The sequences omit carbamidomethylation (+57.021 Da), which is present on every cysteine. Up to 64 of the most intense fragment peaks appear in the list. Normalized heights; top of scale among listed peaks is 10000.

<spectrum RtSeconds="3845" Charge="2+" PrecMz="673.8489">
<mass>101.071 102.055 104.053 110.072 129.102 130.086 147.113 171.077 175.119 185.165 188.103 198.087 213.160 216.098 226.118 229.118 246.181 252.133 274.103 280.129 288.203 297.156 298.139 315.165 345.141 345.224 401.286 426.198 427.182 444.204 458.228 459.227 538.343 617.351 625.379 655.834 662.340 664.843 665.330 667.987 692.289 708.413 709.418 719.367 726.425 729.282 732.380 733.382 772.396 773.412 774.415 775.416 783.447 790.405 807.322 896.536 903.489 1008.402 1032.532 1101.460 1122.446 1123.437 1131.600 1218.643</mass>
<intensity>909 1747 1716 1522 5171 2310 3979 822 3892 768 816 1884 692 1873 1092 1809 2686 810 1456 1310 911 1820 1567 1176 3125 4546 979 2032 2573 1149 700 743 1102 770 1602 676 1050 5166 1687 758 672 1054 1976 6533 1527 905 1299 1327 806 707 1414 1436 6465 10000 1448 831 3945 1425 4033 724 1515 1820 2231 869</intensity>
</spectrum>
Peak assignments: 101.071: a1 | 102.055: E immonium | 175.119: y1 | 188.103: a2 | 198.087: b2-18 | 216.098: b2 | 229.118: int VE | 274.103: int TDG | 288.203: y2 | 297.156: b3-18 | 298.139: b3-17 | 315.165: b3 | 345.224: y3 | 426.198: b4-18 | 427.182: b4-17 | 444.204: b4 | 662.340: y6 | 664.843: precursor-18^2+ | 665.330: precursor-17^2+ | 719.367: y7 | 772.396: y8-18 | 790.405: y8 | 903.489: y9 | 1032.532: y10 | 1131.600: y11
Ranking:
1. QSVEIAGTTDGIR 0.99
Chemical formula: C55H95N17O22
From protein: Long-chain-fatty-acid--CoA ligase 1 (Acsl1, P41216)
Taxon: Mus musculus
Observed mass: 1345.683 Da
Termini: one end was not made by the enzyme
Residues the ladder does not order: Q1-S2, T8-D10

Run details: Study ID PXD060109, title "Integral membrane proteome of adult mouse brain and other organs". Taxon: Mus musculus. Recorded for this sample: genotype: wild type; material: heart; extract: integral membrane fraction (carbonate-extracted); time: adult. Cleaved with trypsin.